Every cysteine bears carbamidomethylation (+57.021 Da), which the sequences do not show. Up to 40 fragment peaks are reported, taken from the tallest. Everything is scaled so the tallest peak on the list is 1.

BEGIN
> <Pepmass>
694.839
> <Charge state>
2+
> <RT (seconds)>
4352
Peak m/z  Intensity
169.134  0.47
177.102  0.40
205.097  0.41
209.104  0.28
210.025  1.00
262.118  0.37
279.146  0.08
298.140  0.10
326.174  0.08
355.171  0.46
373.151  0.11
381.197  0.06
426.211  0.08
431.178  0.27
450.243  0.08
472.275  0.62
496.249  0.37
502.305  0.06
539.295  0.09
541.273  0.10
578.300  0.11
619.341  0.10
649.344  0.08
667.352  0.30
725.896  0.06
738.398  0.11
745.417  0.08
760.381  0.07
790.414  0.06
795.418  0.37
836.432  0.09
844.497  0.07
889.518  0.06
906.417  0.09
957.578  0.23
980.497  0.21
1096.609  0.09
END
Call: GFGFGQGAGALAHAQ
Probability: 0.99
Lower-ranked matches: none close
Mods: none; Formula: C62H89N19O18; Calculated monoisotopic mass: 1387.6633 Da; Neutral mass: 1387.663 Da; Order not shown by the fragments: G1-F2, G5-Q6, G9-A10, H13-Q15
Assigned peaks:
- a2+, 177.10
- b2+, 205.10
- b3+, 262.12
- y3+, 355.17
- y4+, 426.21
- y5+, 539.30
- y7+, 667.35
- y8+, 738.40
- y9+, 795.42
- y11+, 980.50

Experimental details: In terms of species, the sample is from Salmo salar. Sample details: material: blood plasma. Protease used: trypsin. The mass spectrometer used for acquisition was Q Exactive.